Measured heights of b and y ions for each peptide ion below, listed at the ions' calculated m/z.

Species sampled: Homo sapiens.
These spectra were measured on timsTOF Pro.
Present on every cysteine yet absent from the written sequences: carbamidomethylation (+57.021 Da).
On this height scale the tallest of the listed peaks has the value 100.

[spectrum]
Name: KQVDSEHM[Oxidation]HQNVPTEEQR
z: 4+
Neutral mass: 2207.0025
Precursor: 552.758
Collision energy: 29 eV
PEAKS
303.1775/26 y2
380.1852/18 y6^2+
412.6985/24 b7^2+
432.2201/11 y3
471.2562/13 b4
486.2162/17 b8^2+
554.7457/38 b9^2+
561.2627/11 y4
618.7750/20 b10^2+
662.3104/22 y5
675.7964/43 b11^2+
687.3308/15 b6
725.3306/18 b12^2+
759.3632/100 y6
761.3468/16 y12^2+
824.3897/7 b7
858.4316/23 y7
953.4234/8 b16^2+
971.4251/12 b8

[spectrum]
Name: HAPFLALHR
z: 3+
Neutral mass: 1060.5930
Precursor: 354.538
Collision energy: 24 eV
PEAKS
209.1033/100 b2
248.6532/92 y4^2+
312.1779/75 y2
425.2619/95 y3
453.2245/48 b4
496.2990/56 y4
566.3085/54 b5
609.3831/61 y5
756.4515/30 y6

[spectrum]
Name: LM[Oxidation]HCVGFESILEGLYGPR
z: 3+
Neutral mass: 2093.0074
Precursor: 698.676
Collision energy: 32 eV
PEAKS
357.6567/98 b6^2+
492.2565/59 y4
495.7122/80 b8^2+
539.2283/84 b9^2+
558.2163/25 b4
605.3406/52 y5
652.3123/78 b11^2+
657.2847/52 b5
662.3621/68 y6
791.4046/100 y7
861.3746/45 b7
904.4887/55 y8
990.4172/92 b8
1017.5728/29 y9
1077.4492/38 b9

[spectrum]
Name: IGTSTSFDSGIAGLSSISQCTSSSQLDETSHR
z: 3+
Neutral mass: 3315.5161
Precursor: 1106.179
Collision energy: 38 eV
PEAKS
272.1605/45 b3
359.1925/90 b4
547.2722/99 b6
623.7866/56 y11^2+
629.3002/54 y5
694.3406/14 b7
744.3271/73 y6
809.3676/58 b8
861.8710/82 y15^2+
1005.4451/56 y18^2+
1061.9871/92 y19^2+
1072.5018/70 y9
1090.4978/55 y20^2+
1126.0164/100 y21^2+
1307.6478/96 b14
1312.0986/97 y25^2+
1429.1489/66 y27^2+